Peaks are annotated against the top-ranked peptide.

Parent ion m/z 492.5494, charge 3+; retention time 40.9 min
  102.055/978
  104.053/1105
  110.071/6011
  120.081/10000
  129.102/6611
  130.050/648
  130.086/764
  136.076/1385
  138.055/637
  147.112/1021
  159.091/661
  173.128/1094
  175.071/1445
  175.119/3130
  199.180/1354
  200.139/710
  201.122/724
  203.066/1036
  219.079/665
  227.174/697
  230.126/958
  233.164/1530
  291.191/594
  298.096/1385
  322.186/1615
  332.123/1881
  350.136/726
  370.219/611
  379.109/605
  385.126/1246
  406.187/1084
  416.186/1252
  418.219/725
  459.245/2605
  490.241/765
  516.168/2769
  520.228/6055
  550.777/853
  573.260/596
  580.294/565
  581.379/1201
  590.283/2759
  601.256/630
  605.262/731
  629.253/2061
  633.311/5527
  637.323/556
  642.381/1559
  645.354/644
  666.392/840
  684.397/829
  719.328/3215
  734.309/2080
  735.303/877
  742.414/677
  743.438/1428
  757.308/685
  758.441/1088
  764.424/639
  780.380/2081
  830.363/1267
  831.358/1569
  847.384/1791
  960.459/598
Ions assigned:
ion	m/z
E immonium	102.055
M immonium	104.053
H immonium	110.071
F immonium	120.081
y_1+	175.119
internal SM	219.079
y_3++	230.126
b_2+	298.096
y_2+	322.186
internal C[Carbamidomethyl]SM	379.109
b_3+	385.126
y_3+	459.245
b_4+	516.168
y_4-NH3+	573.260
y_4+	590.283
a_5+	601.256
b_5+	629.253
y_5+	719.328
b_6+	757.308
y_6-NH3+	830.363
y_6+	847.384
Proposed sequence: HC[Carbamidomethyl]SMLQEMHFR, 0.99
Molecular formula: C61H94N20O17S3
Theoretical neutral mass: 1474.6268 Da
Precursor mass error: -0.3 ppm
Matched intensity: 44%
Bonds covered: 9 of 10
Protein: Agenet-like domain-containing protein (100121281, A0A7M7HC41)
Taxon: Nasonia vitripennis
Further peaks fit a co-eluting peptide: DSFLNC[Carbamidomethyl]AR (2+, m/z 491.72): b_2+ 203.066, b_3+ 350.136, y_3+ 406.187, y_4+ 520.228, y_5+ 633.311, y_6+ 780.380

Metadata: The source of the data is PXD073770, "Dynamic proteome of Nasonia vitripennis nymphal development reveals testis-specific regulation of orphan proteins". The sample originates from Nasonia vitripennis. The proteins had been digested by trypsin. Mass spectrometer used: Q Exactive HF.